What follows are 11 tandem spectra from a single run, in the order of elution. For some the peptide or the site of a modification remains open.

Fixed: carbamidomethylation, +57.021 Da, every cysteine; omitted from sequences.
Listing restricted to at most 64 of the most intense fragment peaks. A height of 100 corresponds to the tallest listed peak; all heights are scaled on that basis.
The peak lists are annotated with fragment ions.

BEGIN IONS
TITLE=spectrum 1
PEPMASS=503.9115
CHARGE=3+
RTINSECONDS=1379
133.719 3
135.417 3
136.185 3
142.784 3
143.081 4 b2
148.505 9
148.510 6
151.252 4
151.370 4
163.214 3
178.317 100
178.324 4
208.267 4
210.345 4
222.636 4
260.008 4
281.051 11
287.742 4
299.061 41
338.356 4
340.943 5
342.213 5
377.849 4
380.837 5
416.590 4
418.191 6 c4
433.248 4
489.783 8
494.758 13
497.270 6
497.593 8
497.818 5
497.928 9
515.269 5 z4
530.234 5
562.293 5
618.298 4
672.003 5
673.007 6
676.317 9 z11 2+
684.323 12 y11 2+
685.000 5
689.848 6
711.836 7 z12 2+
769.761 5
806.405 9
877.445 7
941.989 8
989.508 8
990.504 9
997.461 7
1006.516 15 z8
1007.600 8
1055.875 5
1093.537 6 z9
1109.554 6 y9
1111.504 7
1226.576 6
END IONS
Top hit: AAEESAKYENELR (confidence 90%)
Precursor error: +1.3 ppm | Matched intensity: 15% | Precursor neutral mass: 1508.713 Da

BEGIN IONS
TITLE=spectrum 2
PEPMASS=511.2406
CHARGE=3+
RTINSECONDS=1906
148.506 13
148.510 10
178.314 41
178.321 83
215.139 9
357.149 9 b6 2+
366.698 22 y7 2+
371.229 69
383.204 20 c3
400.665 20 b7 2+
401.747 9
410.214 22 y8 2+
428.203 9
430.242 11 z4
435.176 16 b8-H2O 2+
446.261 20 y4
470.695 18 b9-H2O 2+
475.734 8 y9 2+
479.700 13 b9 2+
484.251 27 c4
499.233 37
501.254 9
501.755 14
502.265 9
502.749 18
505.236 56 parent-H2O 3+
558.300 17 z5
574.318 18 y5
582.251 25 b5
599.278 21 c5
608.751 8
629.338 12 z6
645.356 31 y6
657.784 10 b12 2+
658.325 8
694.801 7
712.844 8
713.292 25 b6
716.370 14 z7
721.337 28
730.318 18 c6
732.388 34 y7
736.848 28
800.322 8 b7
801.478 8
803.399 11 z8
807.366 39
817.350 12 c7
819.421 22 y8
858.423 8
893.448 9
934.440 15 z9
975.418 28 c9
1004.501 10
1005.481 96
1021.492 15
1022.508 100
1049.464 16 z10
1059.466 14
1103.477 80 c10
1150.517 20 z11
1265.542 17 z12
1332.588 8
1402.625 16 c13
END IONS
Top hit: HIDTDMSSAQEVAK (confidence 99%)
Precursor error: +1.0 ppm | Matched intensity: 50% | Precursor neutral mass: 1530.700 Da

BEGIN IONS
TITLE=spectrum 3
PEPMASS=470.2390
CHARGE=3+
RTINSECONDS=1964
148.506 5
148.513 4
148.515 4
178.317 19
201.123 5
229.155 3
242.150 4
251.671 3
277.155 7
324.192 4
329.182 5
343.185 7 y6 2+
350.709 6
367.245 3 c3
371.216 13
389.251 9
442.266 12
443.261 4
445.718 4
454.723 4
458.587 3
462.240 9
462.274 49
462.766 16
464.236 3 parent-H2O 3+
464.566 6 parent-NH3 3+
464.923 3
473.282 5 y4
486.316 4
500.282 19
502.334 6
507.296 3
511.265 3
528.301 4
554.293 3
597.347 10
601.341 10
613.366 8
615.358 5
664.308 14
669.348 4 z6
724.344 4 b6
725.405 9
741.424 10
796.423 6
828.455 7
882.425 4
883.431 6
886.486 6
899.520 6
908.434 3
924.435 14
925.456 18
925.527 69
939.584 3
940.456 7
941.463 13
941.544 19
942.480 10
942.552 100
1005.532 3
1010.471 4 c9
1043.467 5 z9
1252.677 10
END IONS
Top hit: VLHEMNPDGQLR (confidence 80%)
Precursor neutral mass: 1407.695 Da

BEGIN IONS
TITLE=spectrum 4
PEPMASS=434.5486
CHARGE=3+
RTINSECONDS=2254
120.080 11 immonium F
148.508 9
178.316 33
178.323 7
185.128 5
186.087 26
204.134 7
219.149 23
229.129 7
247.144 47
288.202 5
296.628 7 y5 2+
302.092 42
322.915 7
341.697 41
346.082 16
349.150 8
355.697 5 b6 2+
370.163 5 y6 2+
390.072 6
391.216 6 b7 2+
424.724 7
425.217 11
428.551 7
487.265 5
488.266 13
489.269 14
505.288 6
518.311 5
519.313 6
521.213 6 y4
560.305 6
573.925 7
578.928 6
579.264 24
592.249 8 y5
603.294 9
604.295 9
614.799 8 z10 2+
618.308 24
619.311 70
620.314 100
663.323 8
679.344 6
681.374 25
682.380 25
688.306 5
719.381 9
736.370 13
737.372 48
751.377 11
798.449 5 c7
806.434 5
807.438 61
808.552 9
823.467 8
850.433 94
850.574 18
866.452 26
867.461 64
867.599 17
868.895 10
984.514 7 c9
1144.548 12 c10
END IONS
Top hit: GKYTLFAEGCR (confidence 90%)
Precursor error: +0.4 ppm | Matched intensity: 7% | Precursor neutral mass: 1300.624 Da

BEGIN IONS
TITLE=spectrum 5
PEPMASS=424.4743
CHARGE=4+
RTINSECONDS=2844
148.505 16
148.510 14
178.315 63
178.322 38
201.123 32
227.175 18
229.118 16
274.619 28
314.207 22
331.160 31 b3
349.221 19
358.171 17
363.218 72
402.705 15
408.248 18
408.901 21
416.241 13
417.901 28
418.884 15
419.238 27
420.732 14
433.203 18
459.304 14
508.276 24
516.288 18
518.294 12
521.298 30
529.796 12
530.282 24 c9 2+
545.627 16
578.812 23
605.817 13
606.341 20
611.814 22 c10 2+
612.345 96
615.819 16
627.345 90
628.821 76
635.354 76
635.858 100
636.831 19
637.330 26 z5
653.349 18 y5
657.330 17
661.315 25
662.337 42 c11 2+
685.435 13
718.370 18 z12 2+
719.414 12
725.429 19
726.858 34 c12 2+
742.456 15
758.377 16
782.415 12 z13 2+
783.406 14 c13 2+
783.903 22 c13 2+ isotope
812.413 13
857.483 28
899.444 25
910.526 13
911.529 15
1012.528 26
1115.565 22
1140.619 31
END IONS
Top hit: DKSLHAFDKYTELK (confidence 90%)
Precursor error: +0.3 ppm | Matched intensity: 15% | Precursor neutral mass: 1693.868 Da

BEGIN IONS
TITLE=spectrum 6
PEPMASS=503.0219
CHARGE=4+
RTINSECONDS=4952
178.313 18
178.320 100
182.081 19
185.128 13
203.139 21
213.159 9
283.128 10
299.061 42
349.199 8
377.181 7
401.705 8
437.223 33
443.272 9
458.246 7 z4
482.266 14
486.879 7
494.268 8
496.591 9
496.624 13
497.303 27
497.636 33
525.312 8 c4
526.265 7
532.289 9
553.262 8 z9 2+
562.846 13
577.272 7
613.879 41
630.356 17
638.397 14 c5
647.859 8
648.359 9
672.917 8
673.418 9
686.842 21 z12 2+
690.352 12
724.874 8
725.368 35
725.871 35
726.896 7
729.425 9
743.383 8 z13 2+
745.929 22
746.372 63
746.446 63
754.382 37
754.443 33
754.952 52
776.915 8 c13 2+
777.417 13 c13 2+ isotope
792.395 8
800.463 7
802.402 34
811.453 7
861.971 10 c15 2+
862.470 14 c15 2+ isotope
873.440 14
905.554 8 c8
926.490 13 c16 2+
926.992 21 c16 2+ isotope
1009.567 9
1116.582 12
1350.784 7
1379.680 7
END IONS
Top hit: KELHILPGFFHDTLGER (confidence 80%); else KELHLLPGFFHDTLGER (confidence 10%)
Precursor neutral mass: 2008.058 Da

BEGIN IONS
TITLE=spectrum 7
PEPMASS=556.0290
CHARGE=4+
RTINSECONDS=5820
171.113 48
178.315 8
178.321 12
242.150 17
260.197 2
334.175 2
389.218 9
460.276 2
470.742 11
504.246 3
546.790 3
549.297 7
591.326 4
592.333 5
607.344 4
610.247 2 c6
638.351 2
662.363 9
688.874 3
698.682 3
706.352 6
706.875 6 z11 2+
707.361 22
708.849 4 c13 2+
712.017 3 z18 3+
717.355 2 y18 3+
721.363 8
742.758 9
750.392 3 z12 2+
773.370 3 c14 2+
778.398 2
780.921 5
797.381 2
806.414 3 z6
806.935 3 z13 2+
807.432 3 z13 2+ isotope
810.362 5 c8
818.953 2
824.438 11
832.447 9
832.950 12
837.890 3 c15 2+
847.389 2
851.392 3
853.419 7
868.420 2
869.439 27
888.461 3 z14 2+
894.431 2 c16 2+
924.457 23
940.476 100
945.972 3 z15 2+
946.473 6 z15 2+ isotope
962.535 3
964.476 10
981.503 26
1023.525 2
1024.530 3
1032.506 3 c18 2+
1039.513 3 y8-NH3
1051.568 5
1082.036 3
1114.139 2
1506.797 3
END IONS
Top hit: AGADDYLSKPFHPEELYLR (confidence 90%)
Precursor error: +0.8 ppm | Matched intensity: 12% | Precursor neutral mass: 2220.087 Da
Likely co-fragmented peptide: AVAFDFEALK, 2+, precursor 555.80. Ions: b2 171.113, b3 242.150, y2 260.197, b4 389.218, y4 460.276, b5 504.246, y5 607.344, b8 851.392, y7 869.439, y8 940.476, b9 964.476

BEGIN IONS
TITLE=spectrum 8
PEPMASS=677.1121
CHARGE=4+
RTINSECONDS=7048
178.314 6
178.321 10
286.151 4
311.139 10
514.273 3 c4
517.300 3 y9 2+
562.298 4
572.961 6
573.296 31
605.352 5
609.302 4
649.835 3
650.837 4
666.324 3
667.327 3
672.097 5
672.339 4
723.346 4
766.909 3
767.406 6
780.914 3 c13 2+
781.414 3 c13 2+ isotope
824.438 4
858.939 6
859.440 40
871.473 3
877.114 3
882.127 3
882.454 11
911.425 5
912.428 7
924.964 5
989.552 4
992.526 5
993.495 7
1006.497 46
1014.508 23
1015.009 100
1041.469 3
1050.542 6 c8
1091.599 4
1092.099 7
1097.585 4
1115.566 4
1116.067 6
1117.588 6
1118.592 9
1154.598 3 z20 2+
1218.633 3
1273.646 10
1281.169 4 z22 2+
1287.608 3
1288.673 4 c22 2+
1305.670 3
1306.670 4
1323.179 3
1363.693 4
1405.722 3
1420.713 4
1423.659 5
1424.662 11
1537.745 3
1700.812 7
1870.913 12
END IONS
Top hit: QRPDLYLM(ox)PLKDGEPLAELYTVK (confidence 90%)
Precursor error: +1.7 ppm | Matched intensity: 5% | Precursor neutral mass: 2704.419 Da

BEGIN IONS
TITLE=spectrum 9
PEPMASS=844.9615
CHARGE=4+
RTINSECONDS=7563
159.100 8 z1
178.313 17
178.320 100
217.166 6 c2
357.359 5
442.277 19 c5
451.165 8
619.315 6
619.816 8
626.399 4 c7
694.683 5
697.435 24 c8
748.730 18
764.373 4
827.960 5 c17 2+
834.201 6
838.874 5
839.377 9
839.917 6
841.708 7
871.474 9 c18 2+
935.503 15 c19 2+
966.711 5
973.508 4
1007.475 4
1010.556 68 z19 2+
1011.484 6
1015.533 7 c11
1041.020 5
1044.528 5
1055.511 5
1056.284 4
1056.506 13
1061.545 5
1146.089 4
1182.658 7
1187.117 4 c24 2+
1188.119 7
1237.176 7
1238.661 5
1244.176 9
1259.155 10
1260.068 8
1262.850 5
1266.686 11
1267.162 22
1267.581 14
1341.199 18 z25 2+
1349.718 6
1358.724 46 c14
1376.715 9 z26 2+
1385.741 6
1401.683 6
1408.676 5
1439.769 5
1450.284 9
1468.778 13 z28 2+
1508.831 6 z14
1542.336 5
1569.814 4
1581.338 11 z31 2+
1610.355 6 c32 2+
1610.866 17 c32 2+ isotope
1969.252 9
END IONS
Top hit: KAGPALAAGCTMVIKPASQTPFSALALVELAHR (confidence 90%)
Precursor error: +0.3 ppm | Matched intensity: 41% | Precursor neutral mass: 3375.817 Da

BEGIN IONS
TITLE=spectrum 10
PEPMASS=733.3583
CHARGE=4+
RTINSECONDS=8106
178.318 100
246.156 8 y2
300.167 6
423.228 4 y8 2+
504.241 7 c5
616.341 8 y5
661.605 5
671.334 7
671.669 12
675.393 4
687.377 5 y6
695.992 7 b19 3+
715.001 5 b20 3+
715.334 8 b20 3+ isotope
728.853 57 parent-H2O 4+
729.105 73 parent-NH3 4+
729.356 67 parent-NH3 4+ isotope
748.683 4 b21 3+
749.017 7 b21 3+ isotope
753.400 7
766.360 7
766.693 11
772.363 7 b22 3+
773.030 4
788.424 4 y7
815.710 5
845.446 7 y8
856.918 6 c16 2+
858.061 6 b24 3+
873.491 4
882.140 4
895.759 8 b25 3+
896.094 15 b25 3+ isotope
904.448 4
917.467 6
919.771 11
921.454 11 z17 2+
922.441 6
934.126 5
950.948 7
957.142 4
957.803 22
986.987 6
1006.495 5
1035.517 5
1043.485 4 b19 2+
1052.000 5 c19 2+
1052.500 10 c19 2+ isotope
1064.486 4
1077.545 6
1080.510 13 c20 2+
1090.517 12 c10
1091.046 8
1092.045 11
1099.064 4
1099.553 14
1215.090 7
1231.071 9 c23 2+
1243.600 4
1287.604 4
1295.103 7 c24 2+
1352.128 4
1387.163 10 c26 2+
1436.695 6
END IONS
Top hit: DDAKGDPFINESHVVAFGWGTAEQLAR (confidence 90%)
Precursor error: +1.6 ppm | Matched intensity: 54% | Precursor neutral mass: 2929.404 Da

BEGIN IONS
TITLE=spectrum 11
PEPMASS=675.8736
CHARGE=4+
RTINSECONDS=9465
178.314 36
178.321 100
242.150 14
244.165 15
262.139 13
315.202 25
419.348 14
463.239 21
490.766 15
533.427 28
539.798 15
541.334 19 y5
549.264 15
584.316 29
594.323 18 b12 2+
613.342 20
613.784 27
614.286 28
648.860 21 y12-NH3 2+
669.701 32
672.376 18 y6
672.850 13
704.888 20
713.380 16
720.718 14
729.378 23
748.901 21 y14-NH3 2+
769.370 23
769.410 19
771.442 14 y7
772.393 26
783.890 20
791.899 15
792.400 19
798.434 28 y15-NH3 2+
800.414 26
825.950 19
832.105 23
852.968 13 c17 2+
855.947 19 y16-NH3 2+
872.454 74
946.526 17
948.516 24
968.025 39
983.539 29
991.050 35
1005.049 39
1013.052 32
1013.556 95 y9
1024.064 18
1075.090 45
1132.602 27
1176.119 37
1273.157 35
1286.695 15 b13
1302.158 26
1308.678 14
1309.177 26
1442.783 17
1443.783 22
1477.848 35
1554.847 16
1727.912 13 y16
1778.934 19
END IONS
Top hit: ALAHDGPVLVDVVTATQELVMPPSIK (confidence 90%)
Precursor error: +3.1 ppm | Matched intensity: 18% | Precursor neutral mass: 2699.465 Da

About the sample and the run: Recorded for this sample: organism: Homo sapiens; method: Orbitrap Fusion Lumos, trypsin digest, EThcD. Peptides were generated by digestion with trypsin. Fragmentation mode: EThcD.